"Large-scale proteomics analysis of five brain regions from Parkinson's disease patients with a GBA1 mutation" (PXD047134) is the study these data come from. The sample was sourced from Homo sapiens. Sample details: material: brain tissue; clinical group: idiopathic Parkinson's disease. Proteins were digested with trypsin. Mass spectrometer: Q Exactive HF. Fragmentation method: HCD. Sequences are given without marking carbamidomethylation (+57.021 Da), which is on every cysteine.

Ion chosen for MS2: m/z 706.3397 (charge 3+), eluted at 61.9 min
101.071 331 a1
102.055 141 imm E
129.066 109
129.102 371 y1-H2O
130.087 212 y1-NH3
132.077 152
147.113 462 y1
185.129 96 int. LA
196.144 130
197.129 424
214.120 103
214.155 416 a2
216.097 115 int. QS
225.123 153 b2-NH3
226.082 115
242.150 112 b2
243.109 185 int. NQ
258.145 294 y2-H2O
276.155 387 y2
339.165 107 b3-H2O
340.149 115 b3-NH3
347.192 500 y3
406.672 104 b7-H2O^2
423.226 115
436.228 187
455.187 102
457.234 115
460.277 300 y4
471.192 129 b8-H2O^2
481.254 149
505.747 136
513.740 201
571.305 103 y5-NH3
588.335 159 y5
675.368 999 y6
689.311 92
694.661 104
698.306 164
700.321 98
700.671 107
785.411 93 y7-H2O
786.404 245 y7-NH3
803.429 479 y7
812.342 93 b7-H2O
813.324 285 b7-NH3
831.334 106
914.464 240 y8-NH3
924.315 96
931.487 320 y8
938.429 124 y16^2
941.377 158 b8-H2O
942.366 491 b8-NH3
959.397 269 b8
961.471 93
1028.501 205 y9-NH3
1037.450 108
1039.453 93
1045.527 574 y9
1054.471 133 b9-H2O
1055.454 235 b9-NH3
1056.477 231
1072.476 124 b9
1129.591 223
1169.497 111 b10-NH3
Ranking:
1. QLDDKDDEINQQSQLAEK 99%
Matched intensity: 74% | Bonds covered: 11 of 17 | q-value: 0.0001 | Residues the ladder does not order: Q1-L2, D3-E8